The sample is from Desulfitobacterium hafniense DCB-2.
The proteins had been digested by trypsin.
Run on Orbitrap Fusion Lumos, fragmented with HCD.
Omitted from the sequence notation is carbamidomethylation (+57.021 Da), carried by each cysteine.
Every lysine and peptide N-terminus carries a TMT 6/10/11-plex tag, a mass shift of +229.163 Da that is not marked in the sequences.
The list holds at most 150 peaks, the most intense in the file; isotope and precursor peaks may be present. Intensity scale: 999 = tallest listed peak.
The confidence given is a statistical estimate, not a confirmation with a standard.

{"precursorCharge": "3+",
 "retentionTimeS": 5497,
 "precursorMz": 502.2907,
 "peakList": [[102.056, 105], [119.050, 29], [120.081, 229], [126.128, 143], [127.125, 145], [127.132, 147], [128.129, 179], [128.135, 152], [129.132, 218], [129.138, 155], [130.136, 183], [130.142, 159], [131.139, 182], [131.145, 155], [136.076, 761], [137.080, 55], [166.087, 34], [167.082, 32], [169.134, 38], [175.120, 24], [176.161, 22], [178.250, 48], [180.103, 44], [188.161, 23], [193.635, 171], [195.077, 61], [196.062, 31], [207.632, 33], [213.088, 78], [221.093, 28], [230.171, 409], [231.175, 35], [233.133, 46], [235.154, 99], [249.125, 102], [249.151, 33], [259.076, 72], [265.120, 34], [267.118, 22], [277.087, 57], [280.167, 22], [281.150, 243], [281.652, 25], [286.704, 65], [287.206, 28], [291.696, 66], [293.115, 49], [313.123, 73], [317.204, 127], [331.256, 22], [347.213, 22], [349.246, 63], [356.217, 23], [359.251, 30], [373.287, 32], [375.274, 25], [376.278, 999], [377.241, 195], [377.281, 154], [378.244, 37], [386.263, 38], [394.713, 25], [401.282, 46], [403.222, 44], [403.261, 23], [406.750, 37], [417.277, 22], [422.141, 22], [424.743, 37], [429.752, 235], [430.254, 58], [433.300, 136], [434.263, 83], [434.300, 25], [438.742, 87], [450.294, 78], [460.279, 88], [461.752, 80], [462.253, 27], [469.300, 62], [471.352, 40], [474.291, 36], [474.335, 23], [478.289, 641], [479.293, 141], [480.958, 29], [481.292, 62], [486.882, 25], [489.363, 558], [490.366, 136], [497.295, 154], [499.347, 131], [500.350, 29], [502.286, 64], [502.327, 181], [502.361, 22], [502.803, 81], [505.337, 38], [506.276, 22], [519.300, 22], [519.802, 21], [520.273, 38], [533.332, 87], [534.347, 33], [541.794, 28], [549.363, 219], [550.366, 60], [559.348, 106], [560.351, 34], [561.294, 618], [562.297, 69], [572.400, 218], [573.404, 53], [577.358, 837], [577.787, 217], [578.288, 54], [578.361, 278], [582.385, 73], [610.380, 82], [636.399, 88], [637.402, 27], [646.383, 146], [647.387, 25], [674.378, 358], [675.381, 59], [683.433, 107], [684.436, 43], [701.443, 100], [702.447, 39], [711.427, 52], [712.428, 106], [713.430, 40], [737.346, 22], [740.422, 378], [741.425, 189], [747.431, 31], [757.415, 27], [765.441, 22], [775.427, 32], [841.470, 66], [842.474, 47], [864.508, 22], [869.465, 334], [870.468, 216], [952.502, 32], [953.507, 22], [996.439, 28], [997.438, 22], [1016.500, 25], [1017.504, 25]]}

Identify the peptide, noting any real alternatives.
FTVYEM[Oxidation]IK (firm)

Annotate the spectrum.
mz,ion
376.278,y1
489.363,y2
636.399,y3
765.441,y4
377.241,b1
478.289,b2
577.358,b3
740.422,b4
869.465,b5
1016.500,b6
359.251,y1-NH3
471.352,y2-H2O
572.400,y3-CH4SO
701.443,y4-CH4SO
747.431,y4-H2O
864.508,y5-CH4SO
460.279,b2-H2O
559.348,b3-H2O
952.502,b6-CH4SO
349.246,a1
450.294,a2
549.363,a3
712.428,a4
841.470,a5
480.958,precursor-CH4SO³⁺
259.076,internal-EM[Oxidation]-H2O
265.120,internal-YE-CO
277.087,internal-EM[Oxidation]
293.115,internal-YE
102.056,E immonium
120.081,F immonium
136.076,Y immonium
230.171,whole tag
126.128,tag reporter
127.125,tag reporter
127.132,tag reporter
128.129,tag reporter
128.135,tag reporter
129.132,tag reporter
129.138,tag reporter
130.136,tag reporter
130.142,tag reporter
131.139,tag reporter
131.145,tag reporter
137.080,Y immonium iso1
231.175,whole tag iso1
377.281,y1 iso1
378.244,b1 iso1
479.293,b2 iso1
490.366,y2 iso1
550.366,a3 iso1
560.351,b3-H2O iso1
573.404,y3-CH4SO iso1
578.361,b3 iso1
637.402,y3 iso1
702.447,y4-CH4SO iso1
713.430,a4 iso1
741.425,b4 iso1
842.474,a5 iso1
870.468,b5 iso1
953.507,b6-CH4SO iso1
1017.504,b6 iso1

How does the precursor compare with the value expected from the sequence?
Calculated m/z: 502.2877; error: +6.0 ppm.